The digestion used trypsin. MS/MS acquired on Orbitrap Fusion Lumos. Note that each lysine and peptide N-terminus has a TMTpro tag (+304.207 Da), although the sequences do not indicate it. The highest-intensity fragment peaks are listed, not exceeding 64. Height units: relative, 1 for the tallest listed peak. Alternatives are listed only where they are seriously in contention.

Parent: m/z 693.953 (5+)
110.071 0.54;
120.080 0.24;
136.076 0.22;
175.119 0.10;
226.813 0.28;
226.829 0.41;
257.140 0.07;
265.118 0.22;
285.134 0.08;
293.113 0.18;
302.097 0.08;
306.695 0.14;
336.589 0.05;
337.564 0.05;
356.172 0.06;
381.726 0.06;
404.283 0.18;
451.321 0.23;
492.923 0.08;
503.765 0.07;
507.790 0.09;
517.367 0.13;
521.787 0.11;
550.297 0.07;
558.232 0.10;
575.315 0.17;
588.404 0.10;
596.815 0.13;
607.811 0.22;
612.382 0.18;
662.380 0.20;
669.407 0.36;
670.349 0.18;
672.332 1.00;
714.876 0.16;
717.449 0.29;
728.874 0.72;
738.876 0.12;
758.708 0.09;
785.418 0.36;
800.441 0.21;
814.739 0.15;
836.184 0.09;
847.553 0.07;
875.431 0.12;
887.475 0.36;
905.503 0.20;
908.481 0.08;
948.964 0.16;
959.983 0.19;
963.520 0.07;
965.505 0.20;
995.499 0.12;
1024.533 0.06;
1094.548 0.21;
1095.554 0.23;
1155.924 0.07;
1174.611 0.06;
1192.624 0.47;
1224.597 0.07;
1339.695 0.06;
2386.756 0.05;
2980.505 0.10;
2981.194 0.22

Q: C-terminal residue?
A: It is arginine (R).

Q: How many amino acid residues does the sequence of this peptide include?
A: Peptide length = 29 residues.

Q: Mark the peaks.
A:
y1+ +R: 175.119
y5+: 612.382
y5++: 306.695
y6+ +G: 669.407
y7+ +M: 800.441
y8+ +S: 887.475
y9+ +H: 1024.533
y11+ +PA: 1192.624
y11++: 596.815
y12+ +F: 1339.695
y12++: 670.349
y13++ +H: 738.876
y13+++: 492.923
y16++ +SDA: 875.431
y17++ +F: 948.964
b1+ +V: 404.283
b2+ +L: 517.367
b3+ +A: 588.404
b4+ +E: 717.449
b6+ +MG: 905.503
b7++ +H: 521.787
b8++ +G: 550.297
b9++ +D: 607.811
b10++ +E: 672.332
b11++ +I: 728.874
b12++ +I: 785.418
b15++ +FSD: 959.983
b16++ +A: 995.499
b18+++ +HF: 758.708
b20+++ +PA: 814.739
y9-H2O++: 503.765
y11-H2O+: 1174.611
internal HF-CO: 257.140
internal HF: 285.134
internal GDE: 302.097
internal AHF: 356.172
immonium H: 110.071
immonium F: 120.080

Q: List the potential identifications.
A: {"VLAEMGHGDEIIFSDAHFPAHSMGPQVIR": 0.99}

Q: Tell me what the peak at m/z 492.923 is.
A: The annotation at m/z 492.923 is y13+++, which stands for the last 13 residues (HFPAHSMGPQVIR), charge 3+.

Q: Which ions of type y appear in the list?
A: y1, y5, y6, y7, y8, y9, y11, y12, y13, y16 and y17.

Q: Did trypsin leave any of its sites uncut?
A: It has none.